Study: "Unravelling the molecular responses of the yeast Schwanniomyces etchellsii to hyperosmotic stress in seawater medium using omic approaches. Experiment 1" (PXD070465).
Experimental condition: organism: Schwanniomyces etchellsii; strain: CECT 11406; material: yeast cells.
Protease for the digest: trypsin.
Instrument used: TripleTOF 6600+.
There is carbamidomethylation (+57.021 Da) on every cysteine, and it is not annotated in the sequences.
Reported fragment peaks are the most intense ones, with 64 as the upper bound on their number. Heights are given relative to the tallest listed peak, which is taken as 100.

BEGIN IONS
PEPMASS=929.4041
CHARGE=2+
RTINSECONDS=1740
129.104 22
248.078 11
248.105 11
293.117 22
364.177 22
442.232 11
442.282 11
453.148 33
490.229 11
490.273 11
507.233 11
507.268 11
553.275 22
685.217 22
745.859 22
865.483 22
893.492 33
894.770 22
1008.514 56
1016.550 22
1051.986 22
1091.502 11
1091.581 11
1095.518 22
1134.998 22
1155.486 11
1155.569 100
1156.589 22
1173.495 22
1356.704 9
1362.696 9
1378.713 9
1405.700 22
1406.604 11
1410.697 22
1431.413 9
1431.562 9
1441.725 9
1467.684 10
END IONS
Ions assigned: y(4) (507.268), y(8) (893.492), y(9) (1008.514), y(10) (1155.569), y(12) (1405.700), b(2) (293.117), b(3) (453.148), y(1)-H2O (129.104)
Rank 1: EYCSYFDSVSLCLSK
Match confidence: 90%
Modifications: only the fixed ones | Chemical formula: C81H120N18O28S2 | Share of listed intensity explained: 39% | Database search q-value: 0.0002 | Order taken from the database: E1-Y2, S4-Y5, S8-L11, C12-K15